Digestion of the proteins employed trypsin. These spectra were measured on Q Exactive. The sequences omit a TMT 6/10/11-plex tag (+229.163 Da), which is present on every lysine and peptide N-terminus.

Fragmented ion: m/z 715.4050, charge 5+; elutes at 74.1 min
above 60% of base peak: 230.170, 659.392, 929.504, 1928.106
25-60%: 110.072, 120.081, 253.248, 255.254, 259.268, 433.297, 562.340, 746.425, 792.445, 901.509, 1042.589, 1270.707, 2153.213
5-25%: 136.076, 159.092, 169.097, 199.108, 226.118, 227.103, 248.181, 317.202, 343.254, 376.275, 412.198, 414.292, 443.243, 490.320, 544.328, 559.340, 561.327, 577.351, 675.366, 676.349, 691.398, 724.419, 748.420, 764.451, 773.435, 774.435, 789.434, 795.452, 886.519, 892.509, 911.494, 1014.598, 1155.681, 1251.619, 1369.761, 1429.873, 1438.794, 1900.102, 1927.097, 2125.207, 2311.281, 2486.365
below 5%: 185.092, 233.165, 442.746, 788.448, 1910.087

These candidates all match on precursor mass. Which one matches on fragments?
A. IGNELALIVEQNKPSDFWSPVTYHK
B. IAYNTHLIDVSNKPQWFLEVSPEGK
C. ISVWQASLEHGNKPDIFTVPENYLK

B
The counts of b and y ions that match are 2 for A, 18 for B and 2 for C.

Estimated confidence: 99%
Ion assignments: 110.072 [imm. H], 120.081 [imm. F], 136.076 [imm. Y], 159.092 [imm. W], 185.092 [int. SP], 199.108 [int. PE-CO], 226.118 [int. PQ], 227.103 [int. PE], 230.170 [cleaved tag], 343.254 [b1+], 376.275 [y1+], 412.198 [int. PQW], 414.292 [b2+], 433.297 [y2+], 544.328 [y3-H2O+], 559.340 [b3-H2O+], 562.340 [y3+], 577.351 [b3+], 659.392 [y4+], 691.398 [b4+], 746.425 [y5+], 764.451 [a5+], 774.435 [b5-H2O+], 792.445 [b5+], 901.509 [a6+], 911.494 [b6-H2O+], 929.504 [b6+], 1014.598 [a7+], 1042.589 [b7+], 1155.681 [b8+], 1270.707 [b9+], 1369.761 [b10+], 1438.794 [b11-H2O+], 1900.102 [a13+], 1910.087 [b13-H2O+], 1928.106 [b13+], 2125.207 [a15+], 2153.213 [b15+], 2486.365 [b17+]